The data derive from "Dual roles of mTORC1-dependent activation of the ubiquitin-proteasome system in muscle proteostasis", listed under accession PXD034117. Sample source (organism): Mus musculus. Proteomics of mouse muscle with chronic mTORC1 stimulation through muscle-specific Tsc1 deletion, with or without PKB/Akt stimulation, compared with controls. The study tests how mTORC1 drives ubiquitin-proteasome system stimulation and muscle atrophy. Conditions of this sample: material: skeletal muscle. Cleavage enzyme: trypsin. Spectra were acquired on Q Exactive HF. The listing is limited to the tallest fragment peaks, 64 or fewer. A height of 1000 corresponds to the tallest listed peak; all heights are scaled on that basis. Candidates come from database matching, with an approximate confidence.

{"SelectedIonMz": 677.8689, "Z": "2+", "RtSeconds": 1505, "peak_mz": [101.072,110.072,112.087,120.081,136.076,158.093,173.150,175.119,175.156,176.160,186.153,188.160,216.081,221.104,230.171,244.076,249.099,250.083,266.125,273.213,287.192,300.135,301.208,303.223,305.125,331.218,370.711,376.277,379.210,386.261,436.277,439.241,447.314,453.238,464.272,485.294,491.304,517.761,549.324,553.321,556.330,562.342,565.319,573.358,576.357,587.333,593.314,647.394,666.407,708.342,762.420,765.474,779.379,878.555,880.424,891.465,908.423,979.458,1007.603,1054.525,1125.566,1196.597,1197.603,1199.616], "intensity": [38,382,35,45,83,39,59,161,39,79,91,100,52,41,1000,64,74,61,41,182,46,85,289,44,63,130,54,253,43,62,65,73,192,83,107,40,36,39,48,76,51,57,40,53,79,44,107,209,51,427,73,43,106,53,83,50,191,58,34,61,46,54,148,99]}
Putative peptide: [+229.1629]-AYEDAEAK[+229.1629] - 0.99
PTMs: a TMT 6/10/11-plex tag on the N-terminus and a TMT 6/10/11-plex tag on K8
Elemental formula: C54[13C]8H97N11[15N]2O20
Backbone bonds with an ion: 7 of 7
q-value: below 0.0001
Neutral mass: 1353.723 Da
Residues the ladder does not order: none
What each peak is: 136.076 [immonium Y], 230.171 [tag ion], 273.213 [a1], 301.208 [b1], 376.277 [y1], 436.277 [a2], 447.314 [y2], 464.272 [b2], 565.319 [a3], 576.357 [y3], 593.314 [b3], 647.394 [y4], 708.342 [b4], 762.420 [y5], 779.379 [b5], 880.424 [a6], 891.465 [y6], 908.423 [b6], 979.458 [b7], 1054.525 [y7]